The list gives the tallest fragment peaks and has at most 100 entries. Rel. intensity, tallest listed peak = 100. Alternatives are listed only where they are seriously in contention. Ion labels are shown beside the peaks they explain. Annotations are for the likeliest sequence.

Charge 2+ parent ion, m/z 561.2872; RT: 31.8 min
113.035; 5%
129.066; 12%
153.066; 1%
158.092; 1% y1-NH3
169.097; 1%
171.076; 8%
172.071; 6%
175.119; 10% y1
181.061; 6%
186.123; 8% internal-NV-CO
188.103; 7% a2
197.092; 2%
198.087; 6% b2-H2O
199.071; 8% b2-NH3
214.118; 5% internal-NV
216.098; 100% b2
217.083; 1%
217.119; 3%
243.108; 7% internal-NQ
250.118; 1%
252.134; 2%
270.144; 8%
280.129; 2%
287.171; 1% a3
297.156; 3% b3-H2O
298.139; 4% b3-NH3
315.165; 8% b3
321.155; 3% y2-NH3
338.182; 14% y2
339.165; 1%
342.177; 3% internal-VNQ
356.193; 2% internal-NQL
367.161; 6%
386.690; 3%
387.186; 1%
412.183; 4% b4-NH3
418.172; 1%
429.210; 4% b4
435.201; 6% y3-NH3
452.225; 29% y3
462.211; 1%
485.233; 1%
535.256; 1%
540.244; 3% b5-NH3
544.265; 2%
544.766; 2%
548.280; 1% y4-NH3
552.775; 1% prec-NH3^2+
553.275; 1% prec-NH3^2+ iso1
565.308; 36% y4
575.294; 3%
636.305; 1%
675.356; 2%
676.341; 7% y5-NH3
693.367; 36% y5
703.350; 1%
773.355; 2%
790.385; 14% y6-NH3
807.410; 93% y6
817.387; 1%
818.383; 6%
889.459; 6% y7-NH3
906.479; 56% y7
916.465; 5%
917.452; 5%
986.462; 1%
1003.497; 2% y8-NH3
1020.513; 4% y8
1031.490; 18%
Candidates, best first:
* TNVNQLNYR | 0.99
Mods: none | Elemental formula: C47H76N16O16 | Cleavages seen: 8 of 8 | Taxon: Homo sapiens | Measured neutral mass: 1120.560 Da | Residues whose order the peaks leave open: none

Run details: Biological source: Homo sapiens. Fragmented using HCD.